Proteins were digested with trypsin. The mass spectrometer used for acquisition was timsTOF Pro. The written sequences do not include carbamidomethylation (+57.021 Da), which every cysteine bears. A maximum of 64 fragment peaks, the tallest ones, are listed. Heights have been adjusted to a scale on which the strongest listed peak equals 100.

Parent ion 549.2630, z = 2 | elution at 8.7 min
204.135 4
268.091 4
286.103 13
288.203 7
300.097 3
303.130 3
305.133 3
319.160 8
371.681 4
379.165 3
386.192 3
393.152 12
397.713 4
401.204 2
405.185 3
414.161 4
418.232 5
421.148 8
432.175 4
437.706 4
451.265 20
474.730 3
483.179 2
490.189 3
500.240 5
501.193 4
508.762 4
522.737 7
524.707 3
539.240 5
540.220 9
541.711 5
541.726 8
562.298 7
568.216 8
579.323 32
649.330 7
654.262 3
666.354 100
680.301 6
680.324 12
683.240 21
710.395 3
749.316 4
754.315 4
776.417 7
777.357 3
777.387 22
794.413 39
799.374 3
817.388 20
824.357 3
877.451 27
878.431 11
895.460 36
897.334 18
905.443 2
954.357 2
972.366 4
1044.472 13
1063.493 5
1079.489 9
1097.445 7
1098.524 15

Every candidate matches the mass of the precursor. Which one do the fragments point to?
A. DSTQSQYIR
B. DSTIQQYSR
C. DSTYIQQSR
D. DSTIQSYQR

Candidate A. Count the b and y ions that match: 8 for A, 3 for B, 3 for C and 3 for D.

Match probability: 99%
Ion assignments: b_3-H2O 286.103; y_2 288.203; y_6^2 397.713; b_4-H2O 414.161; b_4 432.175; y_3 451.265; b_5-H2O 501.193; y_4-NH3 562.298; y_4 579.323; y_5-NH3 649.330; y_5 666.354; y_6-NH3 777.387; y_6 794.413; y_7-H2O 877.451; y_7-NH3 878.431; y_7 895.460